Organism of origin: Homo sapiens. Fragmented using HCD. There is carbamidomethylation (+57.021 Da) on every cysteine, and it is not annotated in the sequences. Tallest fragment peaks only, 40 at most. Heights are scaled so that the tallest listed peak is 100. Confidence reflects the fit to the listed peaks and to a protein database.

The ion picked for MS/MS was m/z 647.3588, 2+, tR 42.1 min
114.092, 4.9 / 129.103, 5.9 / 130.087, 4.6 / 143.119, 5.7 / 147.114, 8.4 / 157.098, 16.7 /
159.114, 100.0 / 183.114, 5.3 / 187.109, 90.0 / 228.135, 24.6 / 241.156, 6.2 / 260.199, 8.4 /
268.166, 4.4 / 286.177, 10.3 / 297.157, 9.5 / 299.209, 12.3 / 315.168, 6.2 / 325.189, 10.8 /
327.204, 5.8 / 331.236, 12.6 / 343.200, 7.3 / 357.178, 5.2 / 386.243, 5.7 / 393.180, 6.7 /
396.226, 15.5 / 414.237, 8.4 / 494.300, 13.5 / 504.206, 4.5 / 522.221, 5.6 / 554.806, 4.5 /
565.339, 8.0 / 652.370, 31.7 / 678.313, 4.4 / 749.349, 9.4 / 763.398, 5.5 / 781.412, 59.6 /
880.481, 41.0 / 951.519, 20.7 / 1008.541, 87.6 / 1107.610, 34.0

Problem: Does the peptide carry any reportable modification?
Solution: None to report.

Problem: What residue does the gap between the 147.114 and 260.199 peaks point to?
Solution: The gap comes to 113.085. The residue that fits is leucine or isoleucine (L/I), residue mass 113.084.

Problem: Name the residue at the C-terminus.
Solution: K = lysine.

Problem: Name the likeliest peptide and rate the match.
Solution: SVVGAVESAYAIK
Certainty: very strong, 99%

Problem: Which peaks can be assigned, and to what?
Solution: {"129.10": "y1-H2O+", "130.09": "y1-NH3+", "147.11": "y1+", "157.10": "int(VG)", "159.11": "a2+", "187.11": "b2+", "228.14": "int(VGA)", "260.20": "y2+", "268.17": "b3-H2O+", "286.18": "b3+", "325.19": "b4-H2O+", "327.20": "int(VVGA)", "331.24": "y3+", "343.20": "b4+", "357.18": "int(GAVE)", "386.24": "a5+", "393.18": "int(SAYA)", "396.23": "b5-H2O+", "414.24": "b5+", "494.30": "y4+", "565.34": "y5+", "652.37": "y6+", "763.40": "y7-H2O+", "781.41": "y7+", "880.48": "y8+", "951.52": "y9+", "1008.54": "y10+", "1107.61": "y11+"}

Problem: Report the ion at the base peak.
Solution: The ion a2+ accounts for m/z 159.114: the first 2 residues (SV), charge 1+, minus CO.

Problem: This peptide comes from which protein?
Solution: Cathepsin O (CTSO, P43234), residues 136 to 148.

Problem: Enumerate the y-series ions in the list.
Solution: y1, y2, y3, y4, y5, y6, y7, y8, y9, y10 and y11.

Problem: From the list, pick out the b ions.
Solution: b2, b3, b4 and b5.